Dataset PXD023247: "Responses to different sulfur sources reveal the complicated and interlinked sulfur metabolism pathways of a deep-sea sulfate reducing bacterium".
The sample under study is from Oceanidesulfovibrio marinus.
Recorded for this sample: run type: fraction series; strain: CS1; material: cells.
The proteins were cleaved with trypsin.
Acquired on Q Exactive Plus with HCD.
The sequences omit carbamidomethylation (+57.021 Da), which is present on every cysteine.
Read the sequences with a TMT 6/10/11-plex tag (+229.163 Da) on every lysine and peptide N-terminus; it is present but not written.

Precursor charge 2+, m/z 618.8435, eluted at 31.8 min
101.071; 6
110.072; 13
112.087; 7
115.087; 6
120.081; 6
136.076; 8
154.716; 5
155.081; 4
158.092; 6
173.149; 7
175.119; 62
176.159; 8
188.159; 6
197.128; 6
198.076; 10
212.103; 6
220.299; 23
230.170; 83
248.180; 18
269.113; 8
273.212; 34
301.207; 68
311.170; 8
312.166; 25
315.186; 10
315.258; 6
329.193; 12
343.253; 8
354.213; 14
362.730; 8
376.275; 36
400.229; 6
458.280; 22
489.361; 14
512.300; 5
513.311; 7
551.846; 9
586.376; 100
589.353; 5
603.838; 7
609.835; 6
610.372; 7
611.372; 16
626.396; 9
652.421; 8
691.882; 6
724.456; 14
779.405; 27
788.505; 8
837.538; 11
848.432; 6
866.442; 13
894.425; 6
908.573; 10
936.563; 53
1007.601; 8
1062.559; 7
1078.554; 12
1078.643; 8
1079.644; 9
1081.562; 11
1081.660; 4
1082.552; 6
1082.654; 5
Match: LDSSFSPVR
Est. probability: 0.99
Modifications: only the fixed ones; Molecular formula: C52[13C]4H90N13[15N]O17; Theoretical neutral mass: 1235.6713 Da; Matched intensity: 29%; Bond coverage: 5 of 8; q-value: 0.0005; Order taken from the database: S3-F5, P7-V8
Marked peaks: imm(R-NH3) 112.09, imm(F) 120.08, y(1)-NH3 158.09, y(1) 175.12, whole tag 230.17, a(1) 315.26, b(1) 343.25, y(3)-NH3 354.21, b(2) 458.28, p-H2O^2 609.84, b(5) 779.41, b(6)-H2O 848.43, b(6) 866.44, y(8) 894.43, b(8) 1062.56
Probably co-isolated: APNVILAPGR, 2+, precursor 618.89. Ions: y(3) 329.19, y(4) 400.23, b(3) 512.30, y(5) 513.31, b(4) 611.37, y(6) 626.40, b(5) 724.46, b(6) 837.54, b(7) 908.57, y(9) 936.56